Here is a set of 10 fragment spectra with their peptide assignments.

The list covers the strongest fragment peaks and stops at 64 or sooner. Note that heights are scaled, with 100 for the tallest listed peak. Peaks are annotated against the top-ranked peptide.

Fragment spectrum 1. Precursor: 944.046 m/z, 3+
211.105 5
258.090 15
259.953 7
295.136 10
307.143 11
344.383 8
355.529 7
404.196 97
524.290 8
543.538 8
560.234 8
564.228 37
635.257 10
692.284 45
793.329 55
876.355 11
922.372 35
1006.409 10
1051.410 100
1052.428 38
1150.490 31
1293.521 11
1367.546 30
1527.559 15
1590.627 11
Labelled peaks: 258.09 C(+57.02)P internal | 307.14 y2 | 404.20 y3 | 564.23 y4 | 635.26 y5 | 692.28 y6 | 793.33 y7 | 876.36 b9 | 922.37 y8 | 1051.41 y9 | 1150.49 y10 | 1367.55 y12 | 1527.56 y13
Match: GTSGDAC(+57.02)NLEQGLC(+57.02)GC(+57.02)VEETGAC(+57.02)PC(+57.02)K (fairly confident)
Source protein: Laminin subunit alpha-1 (LAMA1, P25391)
Location: 1096-1121

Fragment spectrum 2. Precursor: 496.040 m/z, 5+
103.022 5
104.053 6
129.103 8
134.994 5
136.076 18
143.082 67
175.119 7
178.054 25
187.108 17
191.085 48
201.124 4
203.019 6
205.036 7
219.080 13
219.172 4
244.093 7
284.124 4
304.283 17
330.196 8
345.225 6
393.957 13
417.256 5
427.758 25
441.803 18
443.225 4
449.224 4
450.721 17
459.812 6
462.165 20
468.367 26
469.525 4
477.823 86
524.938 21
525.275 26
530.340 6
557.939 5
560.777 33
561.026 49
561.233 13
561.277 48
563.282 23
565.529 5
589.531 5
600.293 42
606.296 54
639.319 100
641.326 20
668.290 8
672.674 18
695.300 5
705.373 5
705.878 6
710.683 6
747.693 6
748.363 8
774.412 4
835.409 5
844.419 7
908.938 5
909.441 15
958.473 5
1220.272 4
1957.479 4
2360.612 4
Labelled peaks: 104.05 Imm-M | 136.08 Imm-Y | 175.12 y1 | 191.09 a2 | 219.08 b2 | 330.20 y5^2 | 417.26 y3 | 443.23 y7-18^2 | 462.17 b4 | 524.94 y12^3 | 525.28 y12^3 iso1 | 530.34 y4 | 561.23 b5 | 563.28 y13^3 | 606.30 y14^3 | 639.32 y15^3 | 641.33 y10^2 | 705.37 y11^2 | 705.88 y11^2 iso1 | 710.68 y17^3 | 774.41 y6 | 835.41 y13-18^2 | 844.42 y13^2 | 908.94 y14^2 | 958.47 y15^2
Match: SMQDVVEDYKSKYEDEINKR (confident)
Source protein: Keratin, type II cytoskeletal 1b (KRT77, Q7Z794)
Location: 242-261

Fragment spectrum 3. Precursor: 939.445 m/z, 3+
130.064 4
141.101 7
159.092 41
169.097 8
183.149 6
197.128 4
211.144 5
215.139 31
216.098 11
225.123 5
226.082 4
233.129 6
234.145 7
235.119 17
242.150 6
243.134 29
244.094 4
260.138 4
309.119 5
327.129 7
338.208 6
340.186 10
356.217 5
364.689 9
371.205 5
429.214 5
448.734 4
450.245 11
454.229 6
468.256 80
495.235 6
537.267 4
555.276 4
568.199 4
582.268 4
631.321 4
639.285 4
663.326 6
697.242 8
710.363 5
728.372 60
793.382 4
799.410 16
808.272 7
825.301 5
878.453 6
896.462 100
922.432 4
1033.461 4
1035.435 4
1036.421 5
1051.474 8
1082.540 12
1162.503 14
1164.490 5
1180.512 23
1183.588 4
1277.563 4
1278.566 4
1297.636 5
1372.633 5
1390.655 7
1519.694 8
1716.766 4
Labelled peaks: 141.10 PA-28 internal | 159.09 Imm-W | 169.10 PA internal | 183.15 PL-28 internal | 211.14 PL internal | 215.14 a2 | 216.10 NT internal | 225.12 b2-18 | 234.15 y2 | 235.12 PH internal | 242.15 IQ internal | 243.13 b2 | 244.09 QN(+0.98) internal | 338.21 b3-18 | 340.19 EPL internal | 356.22 b3 | 364.69 y6^2 | 371.21 y3 | 429.21 PAPY internal | 448.73 y8^2 | 450.25 y4-18 | 454.23 PLEN internal | 468.26 y4 | 495.24 PYPH internal | 555.28 PLENT internal | 582.27 PYPHS internal | 631.32 y5 | 639.29 b11^2 | 663.33 PAPYPH internal | 710.36 y6-18 | 728.37 y6 | 793.38 b7 | 799.41 y7 | 878.45 y8-18 | 896.46 y8 | 922.43 b8 | 1033.46 b9-18 | 1051.47 b9 | 1082.54 y9 | 1162.50 b10-18 | 1180.51 b10 | 1183.59 y10 | 1277.56 b11 | 1278.57 b11 iso1 | 1297.64 y11 | 1372.63 b12-18 | 1390.66 b12 | 1519.69 b13 | 1716.77 b15-18
Match: EIIQN(+0.98)GHEEEPLENTWPAPYPHSK (fairly confident) or EIIQ(+0.98)NGHEEEPLENTWPAPYPHSK (doubtful)
Localization is not certain.
Source protein: 3 beta-hydroxysteroid dehydrogenase/Delta 5-->4-isomerase type 1 (HSD3B1, P14060)
Location: 136-159

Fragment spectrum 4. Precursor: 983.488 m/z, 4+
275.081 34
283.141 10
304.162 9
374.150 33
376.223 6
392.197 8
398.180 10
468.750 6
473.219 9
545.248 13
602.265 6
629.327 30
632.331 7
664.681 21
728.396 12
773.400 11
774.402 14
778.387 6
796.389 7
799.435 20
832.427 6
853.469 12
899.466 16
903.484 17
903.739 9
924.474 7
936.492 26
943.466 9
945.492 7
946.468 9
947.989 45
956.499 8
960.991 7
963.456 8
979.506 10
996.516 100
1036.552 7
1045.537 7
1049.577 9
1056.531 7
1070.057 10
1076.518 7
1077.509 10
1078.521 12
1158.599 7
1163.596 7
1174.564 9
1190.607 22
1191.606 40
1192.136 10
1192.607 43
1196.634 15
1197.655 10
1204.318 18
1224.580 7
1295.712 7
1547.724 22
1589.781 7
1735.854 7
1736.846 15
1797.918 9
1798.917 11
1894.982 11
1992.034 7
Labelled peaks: 275.08 b2 | 304.16 y2 | 374.15 b3 | 392.20 PFF internal | 468.75 y8^2 | 473.22 b4 | 602.27 b5 | 629.33 y5 | 632.33 y16^3 | 664.68 y17^3 | 728.40 y6 | 799.44 y7 | 899.47 y15^2 | 936.49 y8 | 947.99 y16^2 | 996.52 y17^2 | 1049.58 y9 | 1070.06 y18^2 | 1196.63 y10 | 1295.71 y11 | 1547.72 b13 | 1797.92 y15 | 1798.92 y15 iso1 | 1894.98 y16 | 1992.03 y17
Match: NC(+57.02)VVELNFGQKEEPFFPPPEEFVFIHAVPVEER selected as M+1 (fairly confident)
Source protein: Heterogeneous nuclear ribonucleoprotein U-like protein 2 (HNRNPUL2, Q1KMD3)
Location: 407-439

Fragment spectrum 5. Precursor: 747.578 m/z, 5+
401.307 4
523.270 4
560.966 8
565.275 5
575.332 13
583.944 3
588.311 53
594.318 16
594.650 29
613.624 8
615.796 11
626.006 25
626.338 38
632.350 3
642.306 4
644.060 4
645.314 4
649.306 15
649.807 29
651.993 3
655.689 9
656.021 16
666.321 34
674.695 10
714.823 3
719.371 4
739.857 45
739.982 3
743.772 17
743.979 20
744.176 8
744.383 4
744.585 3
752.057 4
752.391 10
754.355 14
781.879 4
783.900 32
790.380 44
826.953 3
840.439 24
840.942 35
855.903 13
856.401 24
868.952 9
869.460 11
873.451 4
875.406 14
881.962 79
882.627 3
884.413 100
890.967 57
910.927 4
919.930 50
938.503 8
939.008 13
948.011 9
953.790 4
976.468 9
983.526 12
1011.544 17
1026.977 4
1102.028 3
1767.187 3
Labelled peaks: 565.28 y10^2 | 613.62 y17^3 | 615.80 y11^2 | 666.32 y12^2 | 739.86 y13^2 | 743.98 precursor-18^5 | 744.18 precursor-17^5 | 744.38 precursor-17^5 iso1 | 744.59 precursor-17^5 iso2 | 754.36 y7 | 790.38 y14^2 | 855.90 y15^2 | 856.40 y15^2 iso1 | 875.41 y16-18^2 | 884.41 y16^2 | 910.93 y17-18^2 | 919.93 y17^2 | 976.47 y18^2
Match: (+42.01)-LGQHVPTLHPTSEELTIAGMTFTTFDLGGHEQAR (fairly confident)
Source protein: Small COPII coat GTPase SAR1A (SAR1A, Q9NR31)
Location: 50-83

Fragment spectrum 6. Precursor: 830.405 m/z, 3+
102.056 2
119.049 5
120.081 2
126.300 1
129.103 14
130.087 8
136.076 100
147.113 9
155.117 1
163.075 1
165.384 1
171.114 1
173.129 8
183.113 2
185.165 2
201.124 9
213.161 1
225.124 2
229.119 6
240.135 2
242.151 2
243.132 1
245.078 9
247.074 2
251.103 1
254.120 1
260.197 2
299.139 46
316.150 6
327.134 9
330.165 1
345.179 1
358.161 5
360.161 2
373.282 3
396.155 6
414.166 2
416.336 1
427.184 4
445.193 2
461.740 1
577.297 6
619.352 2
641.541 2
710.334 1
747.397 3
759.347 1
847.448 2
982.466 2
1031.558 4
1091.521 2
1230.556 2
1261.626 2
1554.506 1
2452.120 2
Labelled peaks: 102.06 Imm-E | 129.10 y1-18 | 130.09 y1-17 | 136.08 Imm-Y | 147.11 y1 | 171.11 GI internal | 173.13 SL-28 internal | 183.11 SL-18 internal | 201.12 SL internal | 225.12 EL-18 internal | 229.12 LD internal | 243.13 EL internal | 245.08 DE internal | 247.07 MD internal | 251.10 YS internal | 260.20 y2 | 299.14 a2 | 316.15 SLD internal | 327.13 b2 | 330.17 ELS internal | 345.18 SEK internal | 358.16 LDE internal | 360.16 DLM internal | 373.28 y3 | 396.16 b3-18 | 414.17 b3 | 445.19 SLDE internal | 619.35 y5 | 847.45 y7 | 1091.52 y9 | 1261.63 y11
Match: YYSLDELSEKGIEDDLMDLIK (fairly confident)
Source protein: Serine/threonine-protein phosphatase CPPED1 (CPPED1, Q9BRF8)
Location: 292-312

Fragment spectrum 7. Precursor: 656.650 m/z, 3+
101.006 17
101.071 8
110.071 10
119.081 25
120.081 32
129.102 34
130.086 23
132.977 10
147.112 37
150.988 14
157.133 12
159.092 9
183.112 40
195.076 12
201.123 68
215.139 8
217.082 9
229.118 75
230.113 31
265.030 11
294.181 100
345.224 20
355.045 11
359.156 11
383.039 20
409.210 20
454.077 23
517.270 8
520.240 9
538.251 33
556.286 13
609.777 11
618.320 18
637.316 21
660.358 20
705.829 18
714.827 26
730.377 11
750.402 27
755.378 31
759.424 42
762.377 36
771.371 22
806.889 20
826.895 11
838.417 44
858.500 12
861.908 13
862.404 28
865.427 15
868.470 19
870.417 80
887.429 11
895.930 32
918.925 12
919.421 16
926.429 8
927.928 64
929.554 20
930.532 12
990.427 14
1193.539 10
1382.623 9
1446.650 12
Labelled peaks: 101.07 Imm-Q | 120.08 Imm-F | 129.10 y1-18 | 130.09 y1-17 | 147.11 y1 | 201.12 a2 | 217.08 SE internal | 229.12 b2 | 294.18 y2 | 409.21 y3 | 520.24 y4-18 | 538.25 y4 | 609.78 b10^2 | 637.32 y5 | 705.83 y11^2 | 730.38 y12-64^2 | 750.40 y6 | 762.38 y12^2 | 771.37 b13-18^2 | 826.90 y13^2 | 838.42 y14-64^2 | 861.91 y14-17^2 | 865.43 y7 | 870.42 y14^2 | 895.93 y15-64^2 | 918.93 y15-18^2 | 919.42 y15-17^2 | 927.93 y15^2
Match: LDSELRNM(+15.99)QDLVEDFK (confident)
Source protein: Keratin, type II cytoskeletal 5 (KRT5, P13647)
Location: 240-255

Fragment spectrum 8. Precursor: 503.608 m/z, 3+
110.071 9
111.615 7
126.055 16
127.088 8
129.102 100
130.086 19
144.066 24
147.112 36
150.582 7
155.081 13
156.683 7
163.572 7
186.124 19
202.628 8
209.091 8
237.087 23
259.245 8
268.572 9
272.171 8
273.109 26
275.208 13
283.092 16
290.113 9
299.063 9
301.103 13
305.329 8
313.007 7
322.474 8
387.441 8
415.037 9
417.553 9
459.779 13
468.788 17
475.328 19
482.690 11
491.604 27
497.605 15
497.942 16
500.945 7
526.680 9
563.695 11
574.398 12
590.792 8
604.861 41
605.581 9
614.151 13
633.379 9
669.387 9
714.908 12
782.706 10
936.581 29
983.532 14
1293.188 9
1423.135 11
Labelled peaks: 110.07 Imm-H | 129.10 y1-18 | 130.09 y1-17 | 144.07 a1 | 147.11 y1 | 273.11 a2 | 275.21 y2 | 283.09 b2-18 | 301.10 b2 | 459.78 y9-18^2 | 468.79 y9^2 | 475.33 y4 | 497.61 precursor-18^3 | 497.94 precursor-17^3 | 574.40 y5 | 604.86 y12^2 | 669.39 y13^2 | 936.58 y9
Match: (+42.01)-EESGKPGAHVTVKK (confident)
Source protein: Heterogeneous nuclear ribonucleoproteins A2/B1 (HNRNPA2B1, P22626)
Location: 100-113

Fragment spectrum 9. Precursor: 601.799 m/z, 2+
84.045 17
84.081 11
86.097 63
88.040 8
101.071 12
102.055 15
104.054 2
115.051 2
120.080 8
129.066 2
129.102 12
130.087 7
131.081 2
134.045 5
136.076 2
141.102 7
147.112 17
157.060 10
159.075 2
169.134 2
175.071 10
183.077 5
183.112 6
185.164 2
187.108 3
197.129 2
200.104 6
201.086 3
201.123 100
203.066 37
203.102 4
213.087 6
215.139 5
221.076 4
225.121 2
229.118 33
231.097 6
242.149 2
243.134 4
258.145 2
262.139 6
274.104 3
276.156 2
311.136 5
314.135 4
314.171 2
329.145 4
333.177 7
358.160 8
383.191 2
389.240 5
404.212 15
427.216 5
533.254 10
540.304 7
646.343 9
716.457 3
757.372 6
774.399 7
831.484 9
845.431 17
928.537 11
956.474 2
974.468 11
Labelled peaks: 84.05 Imm-E-18 | 84.08 Imm-K-17 | 86.10 Imm-L/I | 88.04 a1 | 101.07 Imm-Q | 102.06 Imm-E | 129.10 y1-18 | 130.09 y1-17 | 147.11 y1 | 183.08 EA-18 internal | 200.10 AQ internal | 201.09 EA internal | 201.12 a2 | 215.14 LE-28 internal | 225.12 LE-18 internal | 229.12 b2 | 242.15 QI internal | 243.13 LE internal | 262.14 y2 | 311.14 EAQ-18 internal | 314.17 LEA internal | 329.15 EAQ internal | 333.18 y3 | 358.16 b3 | 404.21 y4 | 533.25 y5 | 646.34 y6 | 757.37 y7-17 | 774.40 y7 | 845.43 y8 | 956.47 y9-18 | 974.47 y9
Match: DLEAQIEAAN(+0.98)K (confident)
Source protein: Myosin-10 (MYH10, P35580)
Location: 1628-1638

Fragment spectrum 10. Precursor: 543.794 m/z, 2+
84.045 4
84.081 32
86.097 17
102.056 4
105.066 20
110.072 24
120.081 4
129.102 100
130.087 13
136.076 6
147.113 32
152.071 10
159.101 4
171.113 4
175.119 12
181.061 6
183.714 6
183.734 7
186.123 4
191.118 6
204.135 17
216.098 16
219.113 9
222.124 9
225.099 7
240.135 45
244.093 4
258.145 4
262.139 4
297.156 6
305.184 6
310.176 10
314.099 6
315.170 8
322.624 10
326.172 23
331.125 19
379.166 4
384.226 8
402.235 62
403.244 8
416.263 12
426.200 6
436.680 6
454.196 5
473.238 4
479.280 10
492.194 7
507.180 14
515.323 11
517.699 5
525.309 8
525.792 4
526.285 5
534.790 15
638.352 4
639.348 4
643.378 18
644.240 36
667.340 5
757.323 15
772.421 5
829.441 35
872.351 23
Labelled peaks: 84.05 Imm-E-18 | 84.08 Imm-K-17 | 86.10 Imm-L/I | 102.06 a1 | 129.10 y1-18 | 130.09 y1-17 | 147.11 y1 | 186.12 y2-18 | 204.14 y2 | 240.14 b2-18 | 244.09 GEG internal | 258.15 b2 | 297.16 b3-18 | 305.18 y3 | 315.17 b3 | 384.23 y4-18 | 402.24 y4 | 426.20 b4-18 | 515.32 y5 | 534.79 precursor-18^2 | 643.38 y7 | 667.34 b7-18 | 772.42 y8 | 829.44 y9
Match: EKGEGALPTGK (confident)
Source protein: Protein LYRIC (MTDH, Q86UE4)
Location: 431-441

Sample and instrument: The biological material was derived from Homo sapiens. Proteins were proteolysed with trypsin. The data were collected using HCD fragmentation.